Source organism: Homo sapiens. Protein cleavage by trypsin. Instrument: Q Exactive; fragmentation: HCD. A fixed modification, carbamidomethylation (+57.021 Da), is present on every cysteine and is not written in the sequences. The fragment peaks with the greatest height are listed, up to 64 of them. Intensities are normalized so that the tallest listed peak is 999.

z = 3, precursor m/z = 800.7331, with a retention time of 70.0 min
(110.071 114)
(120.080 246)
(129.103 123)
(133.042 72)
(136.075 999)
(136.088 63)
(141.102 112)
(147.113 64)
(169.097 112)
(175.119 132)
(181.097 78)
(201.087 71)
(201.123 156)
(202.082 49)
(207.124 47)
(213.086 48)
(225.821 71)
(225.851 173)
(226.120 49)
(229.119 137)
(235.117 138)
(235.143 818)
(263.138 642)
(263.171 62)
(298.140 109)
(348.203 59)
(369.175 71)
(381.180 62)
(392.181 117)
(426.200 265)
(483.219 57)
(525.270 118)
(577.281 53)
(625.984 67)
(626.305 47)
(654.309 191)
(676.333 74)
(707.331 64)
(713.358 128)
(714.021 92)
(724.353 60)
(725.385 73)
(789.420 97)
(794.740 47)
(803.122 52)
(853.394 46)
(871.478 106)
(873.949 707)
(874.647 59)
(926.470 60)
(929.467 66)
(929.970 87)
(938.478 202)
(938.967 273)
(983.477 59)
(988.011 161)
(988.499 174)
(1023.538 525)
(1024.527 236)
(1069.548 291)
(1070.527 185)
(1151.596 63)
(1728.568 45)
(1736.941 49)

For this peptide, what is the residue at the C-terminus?
That is arginine (R).

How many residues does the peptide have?
Residue count: 20.

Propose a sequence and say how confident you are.
YVYVEPAEANLQPHIVCIER - 0.99

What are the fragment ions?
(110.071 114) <H immonium>
(120.080 246) <?>
(129.103 123) <?>
(133.042 72) <C(cam) immonium>
(136.075 999) <Y immonium>
(136.088 63) <?>
(141.102 112) <int PA-CO>
(147.113 64) <?>
(169.097 112) <int PA>
(175.119 132) <y1>
(181.097 78) <?>
(201.087 71) <int AE>
(201.123 156) <int VE-CO>
(202.082 49) <?>
(207.124 47) <int PH-CO>
(213.086 48) <?>
(225.821 71) <?>
(225.851 173) <?>
(226.120 49) <int QP>
(229.119 137) <int VE>
(235.117 138) <int PH>
(235.143 818) <a2>
(263.138 642) <b2>
(263.171 62) <?>
(298.140 109) <int EPA>
(348.203 59) <int PHI>
(369.175 71) <int PAEA>
(381.180 62) <?>
(392.181 117) <int YVE>
(426.200 265) <b3>
(483.219 57) <int PAEAN>
(525.270 118) <b4>
(577.281 53) <y4>
(625.984 67) <?>
(626.305 47) <?>
(654.309 191) <b5>
(676.333 74) <y5>
(707.331 64) <?>
(713.358 128) <y18(3+)>
(714.021 92) <?>
(724.353 60) <?>
(725.385 73) <y12(2+)>
(789.420 97) <y6>
(794.740 47) <precursor-H2O(3+)>
(803.122 52) <?>
(853.394 46) <?>
(871.478 106) <?>
(873.949 707) <y15(2+)>
(874.647 59) <?>
(926.470 60) <y7>
(929.467 66) <y16-H2O(2+)>
(929.970 87) <y16-NH3(2+)>
(938.478 202) <y16(2+)>
(938.967 273) <?>
(983.477 59) <b17-H2O(2+)>
(988.011 161) <y17(2+)>
(988.499 174) <?>
(1023.538 525) <y8>
(1024.527 236) <?>
(1069.548 291) <y18(2+)>
(1070.527 185) <?>
(1151.596 63) <y9>
(1728.568 45) <?>
(1736.941 49) <?>